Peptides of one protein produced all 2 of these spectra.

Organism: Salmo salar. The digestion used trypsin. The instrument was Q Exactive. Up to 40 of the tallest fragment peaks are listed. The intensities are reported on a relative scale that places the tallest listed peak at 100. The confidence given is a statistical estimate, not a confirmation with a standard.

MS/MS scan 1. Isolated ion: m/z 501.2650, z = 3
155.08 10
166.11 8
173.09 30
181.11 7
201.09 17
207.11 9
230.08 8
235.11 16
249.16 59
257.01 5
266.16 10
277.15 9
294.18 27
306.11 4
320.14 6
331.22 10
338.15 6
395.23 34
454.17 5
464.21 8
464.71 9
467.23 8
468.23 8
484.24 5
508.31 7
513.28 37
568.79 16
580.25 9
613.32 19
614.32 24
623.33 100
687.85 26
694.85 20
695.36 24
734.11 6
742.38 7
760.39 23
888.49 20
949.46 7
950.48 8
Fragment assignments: 294.18 y(2); 395.23 y(3); 508.31 y(4); 760.39 y(6); 888.49 y(7); 513.28 y(8)^2; 613.32 y(10)^2; 694.85 y(11)^2; 277.15 b(2); 742.38 b(6); 568.79 y(9)-H2O^2; 249.16 a(2); 173.09 int. AE-CO; 201.09 int. AE; 207.11 int. YA-CO; 235.11 int. YA; 266.16 int. HK; 338.15 int. AEH
ID: LYAEHKDHITFK (99%)

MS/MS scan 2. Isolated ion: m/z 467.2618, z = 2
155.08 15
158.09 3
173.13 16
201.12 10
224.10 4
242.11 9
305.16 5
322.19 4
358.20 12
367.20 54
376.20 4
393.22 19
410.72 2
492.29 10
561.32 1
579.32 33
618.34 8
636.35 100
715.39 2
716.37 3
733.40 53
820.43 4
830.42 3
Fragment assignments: 322.19 y(2); 393.22 y(3); 492.29 y(4); 579.32 y(5); 636.35 y(6); 733.40 y(7); 367.20 y(7)^2; 820.43 y(8); 410.72 y(8)^2; 201.12 b(2); 158.09 y(1)-NH3; 305.16 y(2)-NH3; 376.20 y(3)-NH3; 561.32 y(5)-H2O; 618.34 y(6)-H2O; 715.39 y(7)-H2O; 716.37 y(7)-NH3; 358.20 y(7)-H2O^2; 173.13 a(2); 155.08 int. PG; 224.10 int. SPG-H2O; 242.11 int. SPG
ID: LSPGSVAFR (99%)

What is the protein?
Complement factor H (cfhl5, A0ABM3CBB4).

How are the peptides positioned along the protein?
LYAEHKDHITFK (375-386), LSPGSVAFR (393-401).

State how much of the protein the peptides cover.
The peptides include 21 of the 415 residues of the protein (5%).